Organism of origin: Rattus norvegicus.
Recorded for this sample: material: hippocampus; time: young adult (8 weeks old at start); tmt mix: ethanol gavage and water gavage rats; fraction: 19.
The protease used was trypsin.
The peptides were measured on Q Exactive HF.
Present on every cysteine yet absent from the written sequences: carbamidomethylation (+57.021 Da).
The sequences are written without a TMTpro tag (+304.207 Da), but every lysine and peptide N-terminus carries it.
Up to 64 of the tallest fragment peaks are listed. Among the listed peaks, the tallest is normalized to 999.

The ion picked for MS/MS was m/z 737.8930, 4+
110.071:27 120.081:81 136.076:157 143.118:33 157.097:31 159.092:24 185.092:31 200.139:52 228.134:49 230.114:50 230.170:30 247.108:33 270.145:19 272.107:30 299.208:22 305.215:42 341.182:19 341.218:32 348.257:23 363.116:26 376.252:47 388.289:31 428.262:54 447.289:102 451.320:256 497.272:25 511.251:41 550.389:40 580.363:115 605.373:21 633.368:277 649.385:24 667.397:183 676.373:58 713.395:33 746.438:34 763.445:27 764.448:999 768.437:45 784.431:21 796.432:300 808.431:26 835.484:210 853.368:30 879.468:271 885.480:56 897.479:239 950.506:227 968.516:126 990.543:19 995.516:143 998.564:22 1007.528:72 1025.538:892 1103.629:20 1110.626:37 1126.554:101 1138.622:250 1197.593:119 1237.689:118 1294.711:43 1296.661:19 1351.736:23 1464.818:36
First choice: AAWYTAGIVGGLSTVAMCAPSEK
Estimated confidence: confident, 99%
Modified residues: only the fixed ones
Monoisotopic mass: 2947.5433 Da
Mass error: -0.1 ppm
Intensity explained: 87%
Bond coverage: 21 of 22
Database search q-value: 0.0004
Taxon: Rattus norvegicus
Measured neutral mass: 2947.543 Da
What each peak is: {"immonium Y": 136.076, "internal VG": 157.097, "immonium W": 159.092, "internal PS": 185.092, "internal GGL": 228.134, "internal TAG": 230.114, "whole tag": 305.215, "internal AGIV": 341.218, "a1": 348.257, "internal AMC": 363.116, "b1": 376.252, "b2": 447.289, "y1": 451.320, "y2": 580.363, "a3": 605.373, "b3": 633.368, "y3-H2O": 649.385, "y3": 667.397, "y4-H2O": 746.438, "y4": 764.448, "a4": 768.437, "b4": 796.432, "y5": 835.484, "b5-H2O": 879.468, "b5": 897.479, "b6-H2O": 950.506, "b6": 968.516, "y6": 995.516, "b7-H2O": 1007.528, "b7": 1025.538, "a8": 1110.626, "y7": 1126.554, "b8": 1138.622, "y8": 1197.593, "b9": 1237.689, "b10": 1294.711, "y9": 1296.661, "b11": 1351.736, "b12": 1464.818}